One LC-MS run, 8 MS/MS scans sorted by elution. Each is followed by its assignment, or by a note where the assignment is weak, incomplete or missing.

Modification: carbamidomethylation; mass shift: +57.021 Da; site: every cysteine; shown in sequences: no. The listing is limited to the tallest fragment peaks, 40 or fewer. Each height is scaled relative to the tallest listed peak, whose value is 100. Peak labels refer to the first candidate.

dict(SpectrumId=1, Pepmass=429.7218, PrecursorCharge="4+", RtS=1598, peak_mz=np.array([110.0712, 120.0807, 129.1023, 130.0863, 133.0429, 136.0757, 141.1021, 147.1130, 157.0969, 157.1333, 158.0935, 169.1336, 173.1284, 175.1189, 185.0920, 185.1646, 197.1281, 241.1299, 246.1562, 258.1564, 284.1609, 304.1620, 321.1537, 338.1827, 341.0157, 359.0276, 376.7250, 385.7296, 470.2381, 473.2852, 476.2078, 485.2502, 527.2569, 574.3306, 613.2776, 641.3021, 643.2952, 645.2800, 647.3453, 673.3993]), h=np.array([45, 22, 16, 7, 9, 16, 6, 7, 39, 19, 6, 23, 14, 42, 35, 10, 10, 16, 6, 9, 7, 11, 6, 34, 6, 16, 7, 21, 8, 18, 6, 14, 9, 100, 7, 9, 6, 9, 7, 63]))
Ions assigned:
m/z 175.1189: y1
m/z 304.1620: y2
m/z 476.2078: y4
m/z 613.2776: y5
m/z 158.0935: y1-NH3
m/z 157.1333: a2
m/z 110.0712: Imm-H
Peptide call: ALVTTHHLMVHGN[Deamidated]ER - 0.40

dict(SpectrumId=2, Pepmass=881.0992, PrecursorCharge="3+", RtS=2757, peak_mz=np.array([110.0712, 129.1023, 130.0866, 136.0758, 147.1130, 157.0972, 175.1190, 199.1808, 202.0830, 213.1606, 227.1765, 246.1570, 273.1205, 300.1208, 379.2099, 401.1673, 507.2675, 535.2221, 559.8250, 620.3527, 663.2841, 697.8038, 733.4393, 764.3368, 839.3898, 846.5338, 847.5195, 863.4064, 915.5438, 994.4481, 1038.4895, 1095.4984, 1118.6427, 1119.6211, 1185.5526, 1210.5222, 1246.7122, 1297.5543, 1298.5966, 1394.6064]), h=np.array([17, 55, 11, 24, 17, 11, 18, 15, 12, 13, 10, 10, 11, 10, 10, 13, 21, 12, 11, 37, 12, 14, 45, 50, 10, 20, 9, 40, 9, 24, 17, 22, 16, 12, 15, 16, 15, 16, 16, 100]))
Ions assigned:
m/z 175.1190: y1
m/z 246.1570: y2
m/z 535.2221: y4
m/z 663.2841: y5
m/z 764.3368: y6
m/z 863.4064: y7
m/z 994.4481: y8
m/z 1095.4984: y9
m/z 1210.5222: y10
m/z 1297.5543: y11
m/z 1394.6064: y12
m/z 697.8038: y12^2
m/z 379.2099: b3
m/z 507.2675: b5
m/z 620.3527: b6
m/z 733.4393: b7
m/z 846.5338: b8
m/z 1118.6427: b11
m/z 559.8250: b11^2
m/z 1246.7122: b12
m/z 915.5438: b9-H2O
m/z 199.1808: LI-CO internal
m/z 202.0830: SN internal
m/z 227.1765: LI internal
m/z 273.1205: SNA internal
m/z 300.1208: PSD internal
m/z 401.1673: PSDT internal
m/z 110.0712: Imm-H
Peptide call: IQHGALILSNAQPSDTMVTQCEAR isolated at M+1 - 0.98
Formula: C109H182N34O38S2; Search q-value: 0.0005; Protein match: Neural cell adhesion molecule L1 (L1CAM, G1TR57); Residues: 384-407

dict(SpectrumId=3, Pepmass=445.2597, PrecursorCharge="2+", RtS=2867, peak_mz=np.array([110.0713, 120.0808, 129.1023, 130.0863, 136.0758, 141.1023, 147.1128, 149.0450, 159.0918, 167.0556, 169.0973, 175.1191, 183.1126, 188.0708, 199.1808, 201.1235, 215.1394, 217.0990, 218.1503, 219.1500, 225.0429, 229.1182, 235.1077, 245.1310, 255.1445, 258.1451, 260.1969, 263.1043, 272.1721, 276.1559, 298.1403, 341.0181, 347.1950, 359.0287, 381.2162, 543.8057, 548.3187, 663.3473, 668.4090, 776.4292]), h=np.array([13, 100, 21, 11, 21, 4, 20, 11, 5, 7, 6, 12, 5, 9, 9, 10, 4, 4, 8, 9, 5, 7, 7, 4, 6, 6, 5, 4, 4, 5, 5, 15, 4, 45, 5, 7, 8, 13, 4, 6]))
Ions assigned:
m/z 175.1191: y1
m/z 272.1721: y2
m/z 548.3187: y4
m/z 663.3473: y5
m/z 776.4292: y6
m/z 255.1445: y2-NH3
m/z 199.1808: a2
m/z 136.0758: Imm-Y
Peptide call: ILN[Deamidated]LYPR - 0.95
Formula: C42H68N10O11; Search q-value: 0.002; Protein match: Dihydropyrimidinase-related protein 5 (DPYSL5, A0A5F9DL31); Residues: 482-488

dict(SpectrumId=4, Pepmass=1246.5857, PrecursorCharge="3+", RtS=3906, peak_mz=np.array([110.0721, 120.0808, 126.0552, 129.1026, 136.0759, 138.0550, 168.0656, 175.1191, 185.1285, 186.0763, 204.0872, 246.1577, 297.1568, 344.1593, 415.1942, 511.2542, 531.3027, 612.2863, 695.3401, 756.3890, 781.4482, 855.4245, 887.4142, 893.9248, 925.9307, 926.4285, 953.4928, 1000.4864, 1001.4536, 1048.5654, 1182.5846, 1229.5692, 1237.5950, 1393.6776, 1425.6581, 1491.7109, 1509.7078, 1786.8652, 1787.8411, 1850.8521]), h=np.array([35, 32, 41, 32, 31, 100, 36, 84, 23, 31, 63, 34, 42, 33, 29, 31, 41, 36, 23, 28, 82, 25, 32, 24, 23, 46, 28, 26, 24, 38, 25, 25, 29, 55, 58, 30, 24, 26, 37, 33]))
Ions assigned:
m/z 175.1191: y1
m/z 246.1577: y2
m/z 531.3027: y4
m/z 781.4482: y6
m/z 953.4928: y8
m/z 1237.5950: y10
m/z 1850.8521: y16
m/z 925.9307: y16^2
m/z 1425.6581: y24^2
m/z 185.1285: b2
m/z 756.3890: b8
m/z 887.4142: b9
m/z 695.3401: y12-H2O^2
m/z 893.9248: y16-CH4SO^2
m/z 511.2542: b6-NH3
m/z 297.1568: PAQ internal
m/z 344.1593: AGTN internal
m/z 110.0721: Imm-H
m/z 120.0808: Imm-F
m/z 926.4285: y16^2+i
Peptide call: IAGTNAEVMPAQWEFQIGPCEGIHM[Oxidation]GDHLWVAR isolated at M+1 - 0.90
Formula: C165H246N46O48S3; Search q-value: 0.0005; Protein match: Glutamine synthetase (GLUL, G1SW00); Residues: 190-222

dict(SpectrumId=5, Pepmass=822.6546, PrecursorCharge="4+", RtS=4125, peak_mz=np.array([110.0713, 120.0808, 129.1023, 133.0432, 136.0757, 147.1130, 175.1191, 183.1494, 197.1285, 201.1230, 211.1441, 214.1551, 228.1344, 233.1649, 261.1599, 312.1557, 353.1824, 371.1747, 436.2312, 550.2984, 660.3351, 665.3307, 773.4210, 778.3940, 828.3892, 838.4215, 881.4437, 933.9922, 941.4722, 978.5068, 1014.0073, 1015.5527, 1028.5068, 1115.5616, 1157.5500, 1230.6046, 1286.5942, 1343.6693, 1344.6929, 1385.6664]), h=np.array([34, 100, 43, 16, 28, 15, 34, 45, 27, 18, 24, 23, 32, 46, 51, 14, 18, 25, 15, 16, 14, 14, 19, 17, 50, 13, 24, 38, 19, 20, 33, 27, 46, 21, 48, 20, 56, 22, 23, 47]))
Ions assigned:
m/z 175.1191: y1
m/z 660.3351: y5
m/z 773.4210: y6
m/z 1015.5527: y8
m/z 1344.6929: y11
m/z 881.4437: y15^2
m/z 353.1824: b3-NH3
m/z 214.1551: a2
Peptide call: QLQELEDKQN[Deamidated]ADISAMQDTINKLENELR - 0.30; else QLQELEDKQNADISAMQDTINKLENELR isolated at M+1 - 0.05; else Q[Deamidated]LQELEDKQNADISAMQDTINKLENELR - 0.05

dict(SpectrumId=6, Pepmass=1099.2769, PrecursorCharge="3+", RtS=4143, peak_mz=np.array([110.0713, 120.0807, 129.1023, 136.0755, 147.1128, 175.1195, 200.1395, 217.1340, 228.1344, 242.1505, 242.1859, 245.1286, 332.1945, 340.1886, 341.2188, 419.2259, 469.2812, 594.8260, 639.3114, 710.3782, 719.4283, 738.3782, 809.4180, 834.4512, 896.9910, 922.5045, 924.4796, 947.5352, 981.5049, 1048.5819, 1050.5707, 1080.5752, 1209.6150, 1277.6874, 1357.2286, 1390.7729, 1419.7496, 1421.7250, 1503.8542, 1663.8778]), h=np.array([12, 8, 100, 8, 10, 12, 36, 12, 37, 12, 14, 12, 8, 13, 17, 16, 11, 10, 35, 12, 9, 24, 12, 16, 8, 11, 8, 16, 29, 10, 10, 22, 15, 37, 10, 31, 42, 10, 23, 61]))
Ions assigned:
m/z 147.1128: y1
m/z 332.1945: y3
m/z 419.2259: y4
m/z 639.3114: y6
m/z 738.3782: y7
m/z 924.4796: y9
m/z 981.5049: y10
m/z 1080.5752: y11
m/z 1209.6150: y12
m/z 1419.7496: y14
m/z 710.3782: y14^2
m/z 1663.8778: y16
m/z 1357.2286: y26^2
m/z 228.1344: b2
m/z 341.2188: b3
m/z 469.2812: b4
m/z 719.4283: b6
m/z 834.4512: b7
m/z 947.5352: b8
m/z 1048.5819: b9
m/z 1277.6874: b12
m/z 1390.7729: b13
m/z 1503.8542: b14
m/z 129.1023: y1-H2O
m/z 594.8260: b11-H2O^2
m/z 200.1395: a2
m/z 217.1340: PF-CO internal
m/z 242.1505: LQ internal
m/z 242.1859: LK internal
m/z 245.1286: PF internal
m/z 340.1886: PLE internal
m/z 110.0713: Imm-H
m/z 120.0807: Imm-F
m/z 136.0755: Imm-Y
Peptide call: NILQLHDLTTGALLKPFPLEVGSVVGYSGQK isolated at M+1 - 0.99
Formula: C151H244N38O44; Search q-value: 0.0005; Protein match: Prolyl endopeptidase (PREP, A0A5F9D2C7); Residues: 454-484

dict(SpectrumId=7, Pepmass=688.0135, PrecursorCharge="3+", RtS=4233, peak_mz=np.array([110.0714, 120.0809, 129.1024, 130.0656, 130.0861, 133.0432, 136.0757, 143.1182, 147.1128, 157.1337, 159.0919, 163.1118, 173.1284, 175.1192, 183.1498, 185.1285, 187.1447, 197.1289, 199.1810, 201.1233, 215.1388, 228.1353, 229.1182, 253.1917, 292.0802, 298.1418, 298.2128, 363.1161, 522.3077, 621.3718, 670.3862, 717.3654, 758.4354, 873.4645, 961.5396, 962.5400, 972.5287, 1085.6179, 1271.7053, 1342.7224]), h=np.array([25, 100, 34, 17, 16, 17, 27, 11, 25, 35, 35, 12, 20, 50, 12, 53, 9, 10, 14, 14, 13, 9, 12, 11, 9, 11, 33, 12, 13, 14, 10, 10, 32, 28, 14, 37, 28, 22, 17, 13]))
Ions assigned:
m/z 175.1192: y1
m/z 522.3077: y4
m/z 621.3718: y5
m/z 758.4354: y6
m/z 873.4645: y7
m/z 972.5287: y8
m/z 1085.6179: y9
m/z 1271.7053: y10
m/z 1342.7224: y11
m/z 229.1182: b2
m/z 298.1418: b3-H2O
m/z 201.1233: a2
m/z 363.1161: CMA internal
m/z 110.0714: Imm-H
m/z 133.0432: Imm-C(cam)
m/z 136.0757: Imm-Y
m/z 159.0919: Imm-W
Peptide call: LN[Deamidated]SLCMAWLVDHVYAIR - 0.95
Formula: C93H144N24O25S2; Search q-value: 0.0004

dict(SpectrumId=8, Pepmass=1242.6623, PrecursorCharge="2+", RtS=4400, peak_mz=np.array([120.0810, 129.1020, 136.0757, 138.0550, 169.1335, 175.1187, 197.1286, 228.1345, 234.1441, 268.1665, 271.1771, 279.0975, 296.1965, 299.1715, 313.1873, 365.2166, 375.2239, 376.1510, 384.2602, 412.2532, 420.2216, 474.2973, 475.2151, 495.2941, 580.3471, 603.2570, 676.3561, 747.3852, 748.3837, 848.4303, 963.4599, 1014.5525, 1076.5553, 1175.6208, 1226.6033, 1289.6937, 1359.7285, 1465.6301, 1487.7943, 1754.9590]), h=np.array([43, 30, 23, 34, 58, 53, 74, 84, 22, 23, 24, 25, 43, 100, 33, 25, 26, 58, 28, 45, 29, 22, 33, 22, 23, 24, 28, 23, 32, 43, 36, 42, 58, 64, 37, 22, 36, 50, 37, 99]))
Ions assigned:
m/z 375.2239: y3
m/z 474.2973: y4
m/z 676.3561: y6
m/z 747.3852: y7
m/z 848.4303: y8
m/z 963.4599: y9
m/z 1076.5553: y10
m/z 1175.6208: y11
m/z 1359.7285: y13
m/z 1487.7943: y14
m/z 1754.9590: y17
m/z 228.1345: b3
m/z 299.1715: b4
m/z 412.2532: b5
m/z 495.2941: b6-H2O
m/z 129.1020: a2
m/z 271.1771: a4
m/z 384.2602: a5
m/z 268.1665: PAV internal
m/z 313.1873: QAI internal
m/z 580.3471: PAVQAI internal
m/z 748.3837: y7+i
Peptide call: GVAALTTDPAVQAIVLDTASDVLDK isolated at M+1 - 0.99
Formula: C108H183N27O39; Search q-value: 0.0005; Protein match: Talin 1 (TLN1, G1SYV9); Residues: 1154-1178

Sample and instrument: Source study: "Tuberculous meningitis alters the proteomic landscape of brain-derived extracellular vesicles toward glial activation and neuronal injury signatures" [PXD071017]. organism=Oryctolagus cuniculus. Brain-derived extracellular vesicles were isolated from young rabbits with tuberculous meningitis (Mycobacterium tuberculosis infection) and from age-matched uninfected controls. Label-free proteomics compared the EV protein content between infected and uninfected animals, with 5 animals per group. Conditions of this sample: material: brain-derived extracellular vesicles. Proteolysis: trypsin. Spectrometer: Orbitrap Exploris 240.